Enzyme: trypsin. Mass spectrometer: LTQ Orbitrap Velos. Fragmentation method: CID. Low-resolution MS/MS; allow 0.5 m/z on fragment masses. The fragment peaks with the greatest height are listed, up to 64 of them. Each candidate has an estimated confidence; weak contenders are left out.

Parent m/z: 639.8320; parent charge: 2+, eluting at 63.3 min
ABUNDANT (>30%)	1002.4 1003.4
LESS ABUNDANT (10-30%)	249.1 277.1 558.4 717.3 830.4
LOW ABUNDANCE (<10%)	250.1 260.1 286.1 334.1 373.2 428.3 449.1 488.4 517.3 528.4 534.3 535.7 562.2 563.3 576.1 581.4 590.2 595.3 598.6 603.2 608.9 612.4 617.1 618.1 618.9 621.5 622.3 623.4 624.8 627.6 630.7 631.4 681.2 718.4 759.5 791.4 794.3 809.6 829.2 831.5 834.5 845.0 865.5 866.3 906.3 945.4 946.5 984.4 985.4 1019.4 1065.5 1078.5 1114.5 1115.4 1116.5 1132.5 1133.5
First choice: YLGDLNDDLLK
Certainty: high
Elemental formula: C57H91N13O20; Bonds covered: 8 of 10; Stretches of unproven order: L9-K11
Ion assignments: 1002.4: y9 | 1003.4: y9 M+1 | 249.1: a2 | 830.4: y7 | 717.3: y6 | 558.4: y10++ | 277.1: b2 | 945.4: y8 | 603.2: y5 | 630.7: parent-H2O++ | 449.1: b4 | 831.5: y7 M+1 | 718.4: y6 M+1 | 562.2: b5 | 488.4: y4 | 534.3: a5 | 946.5: y8 M+1 | 906.3: b8 | 984.4: y9-H2O